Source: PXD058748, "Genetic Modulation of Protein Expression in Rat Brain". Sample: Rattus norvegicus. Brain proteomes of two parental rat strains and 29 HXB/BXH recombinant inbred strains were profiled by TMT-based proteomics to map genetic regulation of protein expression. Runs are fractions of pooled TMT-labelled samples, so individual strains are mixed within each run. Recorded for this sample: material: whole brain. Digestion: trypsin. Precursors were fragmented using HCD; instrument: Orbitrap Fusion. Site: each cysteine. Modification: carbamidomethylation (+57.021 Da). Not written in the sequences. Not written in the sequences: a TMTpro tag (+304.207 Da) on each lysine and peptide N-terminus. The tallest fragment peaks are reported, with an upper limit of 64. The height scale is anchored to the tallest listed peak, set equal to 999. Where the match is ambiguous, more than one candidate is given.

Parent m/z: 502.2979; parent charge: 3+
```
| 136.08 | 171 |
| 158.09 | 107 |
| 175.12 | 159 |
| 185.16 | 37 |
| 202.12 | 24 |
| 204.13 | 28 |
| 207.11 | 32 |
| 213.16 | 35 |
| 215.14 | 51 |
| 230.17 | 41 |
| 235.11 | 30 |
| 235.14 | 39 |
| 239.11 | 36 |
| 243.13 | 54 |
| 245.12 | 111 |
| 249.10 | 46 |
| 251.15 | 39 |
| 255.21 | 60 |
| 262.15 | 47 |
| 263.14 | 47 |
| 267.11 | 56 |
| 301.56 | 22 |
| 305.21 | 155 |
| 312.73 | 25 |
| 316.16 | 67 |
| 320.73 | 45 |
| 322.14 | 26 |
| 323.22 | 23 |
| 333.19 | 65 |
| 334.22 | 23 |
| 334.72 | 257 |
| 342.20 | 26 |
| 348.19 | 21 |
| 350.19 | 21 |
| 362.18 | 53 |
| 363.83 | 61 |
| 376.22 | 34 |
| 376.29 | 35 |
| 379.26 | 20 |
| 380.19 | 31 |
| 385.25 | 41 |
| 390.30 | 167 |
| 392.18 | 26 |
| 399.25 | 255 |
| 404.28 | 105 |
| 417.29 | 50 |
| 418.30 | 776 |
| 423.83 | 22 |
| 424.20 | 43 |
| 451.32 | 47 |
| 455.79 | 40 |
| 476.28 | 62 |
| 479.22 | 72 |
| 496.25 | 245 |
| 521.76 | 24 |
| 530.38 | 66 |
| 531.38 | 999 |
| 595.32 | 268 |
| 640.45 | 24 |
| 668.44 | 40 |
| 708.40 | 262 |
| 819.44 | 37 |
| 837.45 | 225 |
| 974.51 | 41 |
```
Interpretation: LLHELVYASR
Assignment confidence: 99%
PTMs: only the fixed ones
Mass error: -1.0 ppm
Share of listed intensity explained: 85%
Bonds covered: 9 of 9
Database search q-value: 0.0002
Precursor neutral mass: 1503.872 Da
Explained peaks: 136.08 (Y immonium) | 158.09 (y1-NH3+) | 175.12 (y1+) | 185.16 (int(LV-CO)) | 207.11 (int(YA-CO)) | 213.16 (int(LV)) | 215.14 (int(EL-CO)) | 235.11 (int(YA)) | 235.14 (int(VY-CO)) | 239.11 (int(HE-CO)) | 243.13 (int(EL)) | 245.12 (y2-NH3+) | 249.10 (int(HE-H2O)) | 251.15 (int(LH)) | 262.15 (y2+) | 263.14 (int(VY)) | 267.11 (int(HE)) | 305.21 (whole tag) | 316.16 (y3-NH3+) | 322.14 (int(YAS)) | 333.19 (y3+) | 334.72 (b3++) | 342.20 (int(ELV)) | 362.18 (int(LHE-H2O)) | 376.22 (int(LVY)) | 380.19 (int(LHE)) | 390.30 (a1+) | 399.25 (b4++) | 418.30 (b1+) | 455.79 (b5++) | 479.22 (y4-NH3+) | 496.25 (y4+) | 531.38 (b2+) | 595.32 (y5+) | 640.45 (a3+) | 668.44 (b3+) | 708.40 (y6+) | 819.44 (y7-H2O+) | 837.45 (y7+) | 974.51 (y8+)